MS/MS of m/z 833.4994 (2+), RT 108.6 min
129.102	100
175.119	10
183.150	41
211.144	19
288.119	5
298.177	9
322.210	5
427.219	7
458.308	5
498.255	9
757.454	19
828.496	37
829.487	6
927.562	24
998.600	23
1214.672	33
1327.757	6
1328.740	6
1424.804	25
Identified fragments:
183.150 PL-28 internal
828.496 y8
1214.672 y12
1424.804 y14
927.562 y9
998.600 y10
211.144 PL internal
757.454 y7
175.119 y1
498.255 PLSEA internal
298.177 PLS internal
427.219 PLSE internal
1327.757 y13
458.308 y4
288.119 SEA internal
322.210 b3-17
Candidates, best first:
1. LKPLSEAVAAVEAIVR - 99%
Chemical formula: C75H132N20O22; Matched intensity: 71%; Backbone bonds with an ion: 9 of 15; Residues the ladder does not order: L1-K2, S5-E6, A10-E12, A13-V15

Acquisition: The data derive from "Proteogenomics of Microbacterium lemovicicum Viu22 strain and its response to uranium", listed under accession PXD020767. The material is from Microbacterium sp. LEw-1055. Sample conditions: strain: Viu22. Proteolysis was carried out with trypsin. Analysis was carried out on Q Exactive HF.